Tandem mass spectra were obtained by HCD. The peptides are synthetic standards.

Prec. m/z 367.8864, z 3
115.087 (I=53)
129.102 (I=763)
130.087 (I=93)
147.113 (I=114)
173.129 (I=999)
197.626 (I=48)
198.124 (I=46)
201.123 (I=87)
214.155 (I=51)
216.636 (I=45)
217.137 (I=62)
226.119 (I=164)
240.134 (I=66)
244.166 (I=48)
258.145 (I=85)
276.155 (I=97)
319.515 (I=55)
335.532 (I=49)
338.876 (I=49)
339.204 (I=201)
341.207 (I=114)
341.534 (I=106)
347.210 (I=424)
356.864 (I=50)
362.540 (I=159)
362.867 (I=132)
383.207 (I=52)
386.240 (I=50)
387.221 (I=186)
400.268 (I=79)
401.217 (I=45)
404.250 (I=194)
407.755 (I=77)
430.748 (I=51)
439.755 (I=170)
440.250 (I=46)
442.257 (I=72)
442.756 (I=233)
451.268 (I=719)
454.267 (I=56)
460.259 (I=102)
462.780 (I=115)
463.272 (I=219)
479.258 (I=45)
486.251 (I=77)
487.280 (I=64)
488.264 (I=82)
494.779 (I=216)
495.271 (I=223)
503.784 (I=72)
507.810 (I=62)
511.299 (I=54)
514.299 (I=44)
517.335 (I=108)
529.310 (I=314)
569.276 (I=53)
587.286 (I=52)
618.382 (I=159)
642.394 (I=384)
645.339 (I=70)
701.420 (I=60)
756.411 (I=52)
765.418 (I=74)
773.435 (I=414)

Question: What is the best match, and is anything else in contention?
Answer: SIKMIERPK
Probability correct: 0.99
Also possible: -

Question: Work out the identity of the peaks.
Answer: a2+ (173.129); y1-H2O+ (129.102); y7++ (451.268); y6+ (773.435); y5+ (642.394); y4+ (529.310); y7-NH3++ (442.756); y6++ (387.221); y1+ (147.113); b4+ (460.259); y1-NH3+ (130.087); b2+ (201.123); y3+ (400.268); y8++ (507.810); y4-H2O+ (511.299); internal ERP (383.207); y6-NH3+ (756.411); y8+++ (338.876); y2+ (244.166)